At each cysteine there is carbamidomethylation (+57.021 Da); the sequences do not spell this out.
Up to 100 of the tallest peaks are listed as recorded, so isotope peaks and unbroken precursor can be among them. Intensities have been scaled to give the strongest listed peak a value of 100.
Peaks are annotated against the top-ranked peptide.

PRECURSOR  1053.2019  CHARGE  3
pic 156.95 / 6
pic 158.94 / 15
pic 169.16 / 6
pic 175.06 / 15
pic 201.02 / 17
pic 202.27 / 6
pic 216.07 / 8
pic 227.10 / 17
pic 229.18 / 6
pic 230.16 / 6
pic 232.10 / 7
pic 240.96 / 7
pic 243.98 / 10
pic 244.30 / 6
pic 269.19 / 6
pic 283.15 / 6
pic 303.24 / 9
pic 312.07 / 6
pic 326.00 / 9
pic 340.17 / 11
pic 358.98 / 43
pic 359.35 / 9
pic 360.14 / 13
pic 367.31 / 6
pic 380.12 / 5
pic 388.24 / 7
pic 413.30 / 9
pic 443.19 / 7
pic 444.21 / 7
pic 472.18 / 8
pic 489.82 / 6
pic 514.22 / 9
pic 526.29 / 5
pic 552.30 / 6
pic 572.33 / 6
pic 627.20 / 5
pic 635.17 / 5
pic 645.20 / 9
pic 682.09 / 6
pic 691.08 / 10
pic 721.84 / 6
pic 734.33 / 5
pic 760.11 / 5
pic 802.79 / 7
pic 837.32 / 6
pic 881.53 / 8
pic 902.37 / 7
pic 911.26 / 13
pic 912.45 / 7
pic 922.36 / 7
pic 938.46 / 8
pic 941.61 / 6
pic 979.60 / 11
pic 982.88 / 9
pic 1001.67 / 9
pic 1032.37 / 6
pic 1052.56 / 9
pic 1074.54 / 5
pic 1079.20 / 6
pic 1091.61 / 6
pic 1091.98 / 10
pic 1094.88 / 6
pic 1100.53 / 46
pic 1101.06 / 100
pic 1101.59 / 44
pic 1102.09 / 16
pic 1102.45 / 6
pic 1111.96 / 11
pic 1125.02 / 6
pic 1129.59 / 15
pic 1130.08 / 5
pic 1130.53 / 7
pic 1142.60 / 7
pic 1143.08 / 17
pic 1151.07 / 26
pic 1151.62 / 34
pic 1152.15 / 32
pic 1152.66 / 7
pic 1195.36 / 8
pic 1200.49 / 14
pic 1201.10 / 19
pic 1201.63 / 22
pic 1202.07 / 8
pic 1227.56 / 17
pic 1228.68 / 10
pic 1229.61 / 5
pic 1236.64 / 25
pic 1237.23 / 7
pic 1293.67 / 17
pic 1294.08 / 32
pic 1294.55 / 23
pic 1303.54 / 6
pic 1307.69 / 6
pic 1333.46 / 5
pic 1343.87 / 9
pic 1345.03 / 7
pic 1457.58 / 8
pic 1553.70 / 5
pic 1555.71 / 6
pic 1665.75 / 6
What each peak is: 158.94 immonium W; 175.06 y1; 216.07 a2; 243.98 b2; 358.98 b3; 472.18 b4; 514.22 y4; 691.08 y12^2; 881.53 y8; 911.26 y16^2; 1101.06 y20^2; 1129.59 b21-18^2; 1151.07 y21^2; 1201.10 y22^2; 1236.64 y23^2; 1294.08 y24^2; 1457.58 y27^2
First choice: GWDLVDAVTPGPQPTLEQLEEGGPRPLER with an M+1 precursor
Posterior probability: 50%
Also possible: GWDLVDAVTPGPQPTLEQ[Deamidated]LEEGGPRPLER (prob. 20%); GWDLVDAVTPGPQ[Deamidated]PTLEQLEEGGPRPLER (prob. 15%)
Neutral mass: 3156.584 Da (M+1 peak)

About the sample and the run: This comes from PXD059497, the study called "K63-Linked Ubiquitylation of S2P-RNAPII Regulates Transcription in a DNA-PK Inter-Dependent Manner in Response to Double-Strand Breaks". The origin of the sample is Homo sapiens. Sample details: strain: U2OS; material: cell lysate immunoprecipitate; treatment: untreated control; antibody: control IgG; extract: immunoprecipitation, on-bead digestion. Proteins were proteolysed with trypsin. Precursors were fragmented using HCD; instrument: Orbitrap Fusion Lumos. Expect fragment mass errors of up to 0.5 m/z.